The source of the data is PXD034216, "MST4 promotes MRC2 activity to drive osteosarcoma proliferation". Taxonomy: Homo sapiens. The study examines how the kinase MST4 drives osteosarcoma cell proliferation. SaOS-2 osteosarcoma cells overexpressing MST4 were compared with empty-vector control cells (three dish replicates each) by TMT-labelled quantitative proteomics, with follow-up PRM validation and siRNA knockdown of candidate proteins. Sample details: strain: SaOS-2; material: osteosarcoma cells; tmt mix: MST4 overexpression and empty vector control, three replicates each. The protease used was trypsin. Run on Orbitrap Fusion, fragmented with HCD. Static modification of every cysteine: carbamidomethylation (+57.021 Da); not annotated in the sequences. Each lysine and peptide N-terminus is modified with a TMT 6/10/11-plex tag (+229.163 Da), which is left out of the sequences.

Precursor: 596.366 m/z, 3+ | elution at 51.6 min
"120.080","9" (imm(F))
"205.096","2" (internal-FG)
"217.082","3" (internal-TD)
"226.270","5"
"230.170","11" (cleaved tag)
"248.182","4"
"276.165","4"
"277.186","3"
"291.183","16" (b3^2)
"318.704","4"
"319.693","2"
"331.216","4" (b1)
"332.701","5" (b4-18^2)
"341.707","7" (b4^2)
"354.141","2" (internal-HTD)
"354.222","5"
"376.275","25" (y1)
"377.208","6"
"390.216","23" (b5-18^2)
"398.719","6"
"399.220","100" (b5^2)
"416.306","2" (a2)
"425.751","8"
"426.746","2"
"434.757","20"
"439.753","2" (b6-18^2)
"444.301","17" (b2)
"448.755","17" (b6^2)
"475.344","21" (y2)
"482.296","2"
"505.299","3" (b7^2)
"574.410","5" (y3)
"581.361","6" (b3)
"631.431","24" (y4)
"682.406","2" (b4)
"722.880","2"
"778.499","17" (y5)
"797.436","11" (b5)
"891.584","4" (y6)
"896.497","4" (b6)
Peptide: TIHTDVLFGVVK 99%
PTMs: only the fixed ones | Chemical formula: C78[13C]8H141N17[15N]2O21 | Calculated monoisotopic mass: 1786.0759 Da | Backbone bonds with an ion: 11 of 11 | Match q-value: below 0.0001 | Source protein: ATP-dependent RNA helicase DHX33 (DHX33, Q9H6R0) | Organism: Homo sapiens | Observed mass: 1786.076 Da | Stretches of unproven order: none